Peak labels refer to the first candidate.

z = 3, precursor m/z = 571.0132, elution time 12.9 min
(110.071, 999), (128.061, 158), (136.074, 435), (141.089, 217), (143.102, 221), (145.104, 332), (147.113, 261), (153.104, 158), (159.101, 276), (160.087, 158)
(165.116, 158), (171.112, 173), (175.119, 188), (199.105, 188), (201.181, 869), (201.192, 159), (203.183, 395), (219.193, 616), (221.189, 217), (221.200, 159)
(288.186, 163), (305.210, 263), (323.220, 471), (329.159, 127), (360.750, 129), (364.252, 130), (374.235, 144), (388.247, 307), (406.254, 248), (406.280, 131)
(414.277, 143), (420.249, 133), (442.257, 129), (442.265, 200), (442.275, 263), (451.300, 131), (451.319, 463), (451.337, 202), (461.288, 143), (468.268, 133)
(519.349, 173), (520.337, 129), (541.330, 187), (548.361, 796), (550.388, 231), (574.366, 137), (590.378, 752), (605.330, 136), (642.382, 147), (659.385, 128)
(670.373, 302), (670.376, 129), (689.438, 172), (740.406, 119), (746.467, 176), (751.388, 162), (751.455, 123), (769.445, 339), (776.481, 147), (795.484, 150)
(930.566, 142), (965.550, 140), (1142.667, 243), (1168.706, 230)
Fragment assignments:
m/z 451.319: y1
m/z 548.361: y2
m/z 746.467: y4
m/z 442.275: b1
m/z 541.330: b2
m/z 670.376: b3
m/z 769.445: b4
m/z 965.550: b6
m/z 751.455: b4-H2O
m/z 414.277: a1
m/z 642.382: a3
m/z 110.071: H immonium
m/z 305.210: cleaved tag
Proposed peptide: [iTRAQ8plex]-HVEVPVPTPK[iTRAQ8plex]
Confidence: very strong
Competing matches: none found
Modifications: an iTRAQ 8-plex tag on the N-terminus and an iTRAQ 8-plex tag on K10
Monoisotopic mass: 1710.0290 Da
Measured neutral mass: 1710.018 Da

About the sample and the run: The sample was prepared from Arachis hypogaea. Experimental condition: run type: fraction series; material: shell; extract: high-pH reversed-phase peptide fraction; itraq channels: mixed treatment conditions. Proteolysis: trypsin. The mass spectrometer was TripleTOF 5600.